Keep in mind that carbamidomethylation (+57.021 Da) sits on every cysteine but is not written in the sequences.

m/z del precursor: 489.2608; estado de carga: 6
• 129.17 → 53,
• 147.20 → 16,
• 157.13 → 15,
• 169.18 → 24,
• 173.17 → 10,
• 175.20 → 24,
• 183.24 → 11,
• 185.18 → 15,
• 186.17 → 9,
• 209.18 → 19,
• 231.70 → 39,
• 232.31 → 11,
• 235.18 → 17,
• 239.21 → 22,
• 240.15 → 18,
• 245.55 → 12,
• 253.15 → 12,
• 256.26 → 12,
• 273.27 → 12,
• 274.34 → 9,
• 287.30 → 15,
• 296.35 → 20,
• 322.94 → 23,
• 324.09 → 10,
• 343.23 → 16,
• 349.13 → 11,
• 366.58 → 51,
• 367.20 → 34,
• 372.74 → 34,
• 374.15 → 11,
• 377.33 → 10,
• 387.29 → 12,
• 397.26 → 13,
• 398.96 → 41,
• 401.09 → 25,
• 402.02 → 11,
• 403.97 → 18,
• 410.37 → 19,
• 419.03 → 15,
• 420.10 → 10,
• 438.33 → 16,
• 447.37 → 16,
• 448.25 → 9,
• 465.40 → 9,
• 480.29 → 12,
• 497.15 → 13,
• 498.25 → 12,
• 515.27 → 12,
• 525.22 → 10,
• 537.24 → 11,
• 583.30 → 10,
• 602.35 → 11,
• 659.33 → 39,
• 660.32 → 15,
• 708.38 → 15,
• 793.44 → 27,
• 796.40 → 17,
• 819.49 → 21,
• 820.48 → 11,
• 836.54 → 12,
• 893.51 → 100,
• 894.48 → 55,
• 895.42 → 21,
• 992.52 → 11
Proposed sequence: VRPHTVEKPVPSSSGGDAHVPHGSQVIR
Conf.: very strong, 99%
Modified residues: none
Chemical formula: C126H204N42O39
Share of listed intensity explained: 32%
Backbone bonds with an ion: 10 of 27
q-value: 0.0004
Protein match: Presequence protease, mitochondrial (PITRM1, Q5JRX3)
Position in protein: 813-840
Species: Homo sapiens
Precursor neutral mass: 2929.521 Da
Peak identities:
893.51  y8
398.96  y7(2+)
659.33  y6
175.20  y1
239.21  b2-17
819.49  b7
296.35  b5(2+)
410.37  b7(2+)
796.40  y7
157.13  y1-18
660.32  y6 M+1
387.29  y3
515.27  y4
256.26  b2
602.35  y5
992.52  y9 or y20(2+)
820.48  b7 M+1

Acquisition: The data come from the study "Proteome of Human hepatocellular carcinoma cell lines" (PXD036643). In terms of species, the sample is from Homo sapiens. Proteomic profiling of nine commonly used hepatocellular carcinoma cell lines, with each cell line's digest fractionated by high-pH reversed-phase chromatography into six fractions and analysed by data-dependent LC-MS/MS. The aim is a proteome overview of the cell lines and a spectral library for DIA quantification. The runs here are the six fractions of one replicate of the HCCLM3 cell line. Sample conditions: run type: fraction series; strain: HCCLM3; material: cultured cells; health: hepatocellular carcinoma; medium: DMEM with 10% fetal bovine serum; extract: whole-cell lysate tryptic peptides, high-pH reversed-phase fractionated; fraction: 4. Cleaved with trypsin. Which instrument and fragmentation? Q Exactive HF and HCD. The fragment scans are low resolution (about ±0.5 m/z).